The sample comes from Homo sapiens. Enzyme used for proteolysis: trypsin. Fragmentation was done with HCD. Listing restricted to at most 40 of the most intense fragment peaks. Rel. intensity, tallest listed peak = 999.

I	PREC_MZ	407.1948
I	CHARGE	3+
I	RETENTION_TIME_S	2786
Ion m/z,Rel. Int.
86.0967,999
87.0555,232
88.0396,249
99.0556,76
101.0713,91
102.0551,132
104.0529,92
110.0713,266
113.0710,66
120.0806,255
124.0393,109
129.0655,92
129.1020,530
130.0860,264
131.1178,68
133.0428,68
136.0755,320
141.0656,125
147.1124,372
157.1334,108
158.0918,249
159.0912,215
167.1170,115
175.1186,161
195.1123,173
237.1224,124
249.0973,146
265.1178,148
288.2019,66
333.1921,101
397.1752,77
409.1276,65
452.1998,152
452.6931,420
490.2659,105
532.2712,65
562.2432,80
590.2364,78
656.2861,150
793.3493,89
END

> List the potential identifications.
NALQHC[Carbamidomethyl]YWK
Est. probability: 0.98

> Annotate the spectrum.
86.0967 -> imm(L/I), 87.0555 -> a1, 101.0713 -> imm(Q), 110.0713 -> imm(H), 129.1020 -> y1-H2O, 130.0860 -> y1-NH3, 133.0428 -> imm(C(cam)), 136.0755 -> imm(Y), 147.1124 -> y1, 158.0918 -> a2, 159.0912 -> imm(W), 333.1921 -> y2, 397.1752 -> y5++, 452.6931 -> y6-NH3++, 656.2861 -> y4, 793.3493 -> y5

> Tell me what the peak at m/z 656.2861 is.
The ion at m/z 656.2861 is y4, corresponding to the last 4 residues (CYWK), charge 1+.

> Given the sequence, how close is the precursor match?
The error is +1.8 ppm, given a calculated m/z of 407.1941.